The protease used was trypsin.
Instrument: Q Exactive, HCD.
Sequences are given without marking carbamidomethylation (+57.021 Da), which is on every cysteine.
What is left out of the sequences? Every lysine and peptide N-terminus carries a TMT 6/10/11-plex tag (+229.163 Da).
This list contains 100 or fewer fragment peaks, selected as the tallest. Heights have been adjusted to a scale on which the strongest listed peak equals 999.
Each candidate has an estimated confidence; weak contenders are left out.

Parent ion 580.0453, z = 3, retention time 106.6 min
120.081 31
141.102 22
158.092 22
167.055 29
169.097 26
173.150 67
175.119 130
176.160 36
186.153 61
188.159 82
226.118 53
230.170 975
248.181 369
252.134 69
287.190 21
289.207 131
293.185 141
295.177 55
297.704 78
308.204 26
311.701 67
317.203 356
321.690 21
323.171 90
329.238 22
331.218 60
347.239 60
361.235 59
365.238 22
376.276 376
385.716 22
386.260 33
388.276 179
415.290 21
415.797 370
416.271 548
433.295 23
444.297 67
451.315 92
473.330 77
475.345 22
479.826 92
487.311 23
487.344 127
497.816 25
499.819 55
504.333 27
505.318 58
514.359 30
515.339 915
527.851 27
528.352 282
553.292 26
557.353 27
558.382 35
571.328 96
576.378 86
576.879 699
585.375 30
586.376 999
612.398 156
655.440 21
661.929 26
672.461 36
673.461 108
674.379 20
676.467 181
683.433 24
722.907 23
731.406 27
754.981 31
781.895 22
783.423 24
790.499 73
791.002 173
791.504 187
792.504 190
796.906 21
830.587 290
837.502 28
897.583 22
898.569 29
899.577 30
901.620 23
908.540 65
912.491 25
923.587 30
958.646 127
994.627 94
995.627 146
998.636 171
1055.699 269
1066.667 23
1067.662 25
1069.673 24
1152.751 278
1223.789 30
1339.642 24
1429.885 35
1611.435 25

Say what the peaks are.
376.276 → y1+ +K
830.587 → y3+ +PK
415.797 → y3++
901.620 → y4+ +A
451.315 → y4++
958.646 → y5+ +G
479.826 → y5++
1055.699 → y6+ +P
528.352 → y6++
1152.751 → y7+ +P
576.879 → y7++
1223.789 → y8+ +A
612.398 → y8++
661.929 → y9++ +V
317.203 → b1+ +S
416.271 → b2+ +V
515.339 → b3+ +V
586.376 → b4+ +A
683.433 → b5+ +P
837.502 → b7+ +PG
908.540 → b8+ +A
289.207 → a1+
388.276 → a2+
487.344 → a3+
558.382 → a4+
141.102 → AP-CO internal
169.097 → AP internal
226.118 → PGA internal
252.134 → PPG internal
323.171 → APPG internal
230.170 → intact tag

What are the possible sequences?
SVVAPPGAPKK 99%